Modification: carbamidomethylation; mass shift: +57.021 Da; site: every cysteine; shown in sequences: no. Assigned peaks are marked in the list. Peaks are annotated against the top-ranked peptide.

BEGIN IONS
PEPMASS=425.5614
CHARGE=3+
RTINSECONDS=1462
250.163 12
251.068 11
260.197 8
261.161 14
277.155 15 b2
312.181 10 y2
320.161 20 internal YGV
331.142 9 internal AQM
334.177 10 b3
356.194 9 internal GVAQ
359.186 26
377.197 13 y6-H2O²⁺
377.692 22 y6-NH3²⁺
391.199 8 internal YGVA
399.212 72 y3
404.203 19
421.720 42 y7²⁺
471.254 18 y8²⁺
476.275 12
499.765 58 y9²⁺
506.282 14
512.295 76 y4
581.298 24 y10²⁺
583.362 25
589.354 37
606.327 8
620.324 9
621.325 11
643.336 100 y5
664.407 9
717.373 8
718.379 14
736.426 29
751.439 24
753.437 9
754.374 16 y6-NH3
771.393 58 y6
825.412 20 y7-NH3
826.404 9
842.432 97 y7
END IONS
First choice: LYGVAQMLSHR - 0.99
Mods: none; Calculated mass: 1273.6601 Da; Precursor error: +1.8 ppm; Intensity explained: 69%; Bond coverage: 9 of 10; From protein: argininosuccinate synthase (argG, Q1D261); Position in protein: 384-394; Species: Myxococcus xanthus; Neutral mass: 1273.662 Da; Order not shown by the fragments: H10-R11

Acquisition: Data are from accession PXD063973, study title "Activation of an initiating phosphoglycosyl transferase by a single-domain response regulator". Species of origin: Myxococcus xanthus DK 1622. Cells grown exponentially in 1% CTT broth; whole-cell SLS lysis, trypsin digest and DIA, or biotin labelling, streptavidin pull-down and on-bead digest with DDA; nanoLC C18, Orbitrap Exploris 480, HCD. Experimental condition: strain: DK1622 background; material: cells. Enzyme: trypsin. MS instrument: Orbitrap Exploris 480 | fragmentation: HCD.